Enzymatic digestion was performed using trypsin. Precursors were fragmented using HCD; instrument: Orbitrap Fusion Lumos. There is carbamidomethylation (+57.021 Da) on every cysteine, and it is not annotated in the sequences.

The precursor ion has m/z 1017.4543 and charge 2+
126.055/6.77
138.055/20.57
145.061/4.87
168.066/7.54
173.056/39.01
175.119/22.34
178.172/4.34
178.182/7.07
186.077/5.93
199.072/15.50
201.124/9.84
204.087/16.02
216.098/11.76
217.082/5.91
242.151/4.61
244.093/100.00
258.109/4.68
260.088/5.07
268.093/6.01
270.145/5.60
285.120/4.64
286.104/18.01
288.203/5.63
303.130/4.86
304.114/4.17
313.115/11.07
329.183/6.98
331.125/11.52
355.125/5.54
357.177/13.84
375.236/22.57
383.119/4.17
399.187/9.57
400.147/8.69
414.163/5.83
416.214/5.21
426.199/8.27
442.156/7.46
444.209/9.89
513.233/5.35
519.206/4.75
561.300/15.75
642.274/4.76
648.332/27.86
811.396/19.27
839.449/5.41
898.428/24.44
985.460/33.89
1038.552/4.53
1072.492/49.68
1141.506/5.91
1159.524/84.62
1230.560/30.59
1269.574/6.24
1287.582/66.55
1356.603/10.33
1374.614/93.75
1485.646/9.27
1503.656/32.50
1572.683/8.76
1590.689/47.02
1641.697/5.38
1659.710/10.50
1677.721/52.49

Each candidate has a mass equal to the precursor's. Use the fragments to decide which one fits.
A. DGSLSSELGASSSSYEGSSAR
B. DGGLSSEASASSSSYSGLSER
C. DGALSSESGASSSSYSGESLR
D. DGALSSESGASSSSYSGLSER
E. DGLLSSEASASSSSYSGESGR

Option C. Counting the matched b and y ions gives 3 for A, 10 for B, 20 for C, 18 for D and 2 for E.

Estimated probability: 99%
Explained peaks:
244.093,b3
1374.614,y14
1159.524,y11
1287.582,y13
1677.721,y17
1072.492,y10
1590.689,y16
173.056,b2
985.460,y9
1503.656,y15
1230.560,y12
648.332,y6
898.428,y8
375.236,y3
175.119,y1
811.396,y7
286.104,int(SSE-H2O)
561.300,y5
199.072,int(SE-H2O)
357.177,b4
216.098,a3
1659.710,y17-H2O
1356.603,y14-H2O
444.209,b5
201.124,int(LS)
1485.646,y15-H2O
1572.683,y16-H2O
426.199,b5-H2O
329.183,a4
1269.574,y13-H2O
217.082,int(SE)
1141.506,y11-H2O
288.203,y2
513.233,b6-H2O
416.214,a5
145.061,a2
303.130,int(SGAS)
642.274,b7-H2O
242.151,int(GAL)
304.114,int(SSE)